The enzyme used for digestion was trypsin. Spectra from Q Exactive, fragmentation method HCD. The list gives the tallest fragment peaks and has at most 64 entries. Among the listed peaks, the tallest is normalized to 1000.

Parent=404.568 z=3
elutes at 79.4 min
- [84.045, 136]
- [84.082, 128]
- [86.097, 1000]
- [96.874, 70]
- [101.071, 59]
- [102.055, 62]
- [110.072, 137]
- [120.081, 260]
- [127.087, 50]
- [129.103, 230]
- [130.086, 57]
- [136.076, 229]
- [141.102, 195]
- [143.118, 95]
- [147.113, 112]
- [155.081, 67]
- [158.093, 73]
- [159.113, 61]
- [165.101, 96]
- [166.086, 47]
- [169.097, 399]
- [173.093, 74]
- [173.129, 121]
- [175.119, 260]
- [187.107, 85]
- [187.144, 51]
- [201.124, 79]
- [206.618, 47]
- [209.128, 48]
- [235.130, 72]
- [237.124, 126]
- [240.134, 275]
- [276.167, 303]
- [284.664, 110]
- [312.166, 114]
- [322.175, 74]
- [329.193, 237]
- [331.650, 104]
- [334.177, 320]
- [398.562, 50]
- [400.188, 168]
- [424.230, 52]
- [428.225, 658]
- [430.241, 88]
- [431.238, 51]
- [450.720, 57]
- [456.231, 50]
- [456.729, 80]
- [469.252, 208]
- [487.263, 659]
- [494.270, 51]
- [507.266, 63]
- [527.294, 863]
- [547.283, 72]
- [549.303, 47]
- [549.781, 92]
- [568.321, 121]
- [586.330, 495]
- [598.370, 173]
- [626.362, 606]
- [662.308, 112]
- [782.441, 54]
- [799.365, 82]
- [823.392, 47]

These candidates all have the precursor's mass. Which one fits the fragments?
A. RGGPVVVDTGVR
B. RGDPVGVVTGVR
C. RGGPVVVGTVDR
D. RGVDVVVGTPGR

Result: D, RGVDVVVGTPGR.

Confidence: near certain, 99%
Peaks accounted for:
| m/z | ion |
|---|---|
| 175.12 | y1 |
| 329.19 | y3 |
| 165.10 | y3^2+ |
| 430.24 | y4 |
| 487.26 | y5 |
| 586.33 | y6 |
| 428.23 | b4 |
| 527.29 | b5 |
| 626.36 | b6 |
| 158.09 | y1-17 |
| 312.17 | y3-17 |
| 206.62 | y4-18^2+ |
| 469.25 | y5-18 |
| 235.13 | y5-18^2+ |
| 568.32 | y6-18 |
| 284.66 | y6-18^2+ |
| 598.37 | a6 |
| 398.56 | parent-18^3+ |
| 127.09 | internal PG-28 |
| 155.08 | internal PG |